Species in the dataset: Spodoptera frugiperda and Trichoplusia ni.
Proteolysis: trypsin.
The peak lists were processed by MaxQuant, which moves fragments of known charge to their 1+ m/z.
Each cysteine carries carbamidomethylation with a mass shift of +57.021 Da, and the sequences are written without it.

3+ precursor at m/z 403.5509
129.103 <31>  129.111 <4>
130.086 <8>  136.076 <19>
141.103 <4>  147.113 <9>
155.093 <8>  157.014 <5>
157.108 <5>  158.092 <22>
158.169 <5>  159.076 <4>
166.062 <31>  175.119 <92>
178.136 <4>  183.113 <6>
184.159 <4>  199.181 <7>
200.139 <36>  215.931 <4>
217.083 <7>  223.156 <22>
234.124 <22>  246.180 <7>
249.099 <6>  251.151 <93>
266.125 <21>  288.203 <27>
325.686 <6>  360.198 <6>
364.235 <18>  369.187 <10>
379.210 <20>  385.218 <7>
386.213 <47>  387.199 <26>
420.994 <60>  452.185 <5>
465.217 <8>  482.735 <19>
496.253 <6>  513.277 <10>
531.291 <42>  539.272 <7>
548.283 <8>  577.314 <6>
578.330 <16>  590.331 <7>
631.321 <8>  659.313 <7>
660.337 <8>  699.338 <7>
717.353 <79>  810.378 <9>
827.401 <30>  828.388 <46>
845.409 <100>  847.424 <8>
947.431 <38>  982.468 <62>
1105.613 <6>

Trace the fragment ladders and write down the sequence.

The precursor has m/z 403.5509 and charge 3+, which gives a neutral mass of 1207.631 Da.

Beginning at water plus a proton (19.018), read the y ions from the C-terminus:
y1 175.119: +156.101 = R
y2 288.203: +113.084 = L/I
y4 531.291: +243.088 = a gap that could be D + Q, or E + N, or G + W
y5 660.337: +129.046 = E
y6 717.353: +57.016 = G
y7 845.409: +128.056 = Q
y8 982.468: +137.059 = H
Difference between MH+ and the last y ion: 226.17 = possibly L/I + L/I

The steps fix [226.17]HQGE[243.088]LR, where a mass stands for residues that they leave open. I and L are not distinguished.

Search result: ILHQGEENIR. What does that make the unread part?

Gap 226.17 -> IL (226.168)
Gap 243.088 -> EN (243.086)
Its calculated mass is 1207.631 Da, and the precursor gives 1207.631.

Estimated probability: 0.99
Labelled peaks: 157.108 y1-H2O+, 158.092 y1-NH3+, 175.119 y1+, 199.181 a2+, 223.156 LH-CO internal, 251.151 LH internal, 266.125 HQ internal, 288.203 y2+, 364.235 b3+, 379.210 LHQ internal, 385.218 y3-NH3+, 482.735 y8-H2O++, 513.277 y4-H2O+, 531.291 y4+, 539.272 y9-H2O++, 548.283 y9++, 660.337 y5+, 699.338 y6-H2O+, 717.353 y6+, 827.401 y7-H2O+, 828.388 y7-NH3+, 845.409 y7+, 982.468 y8+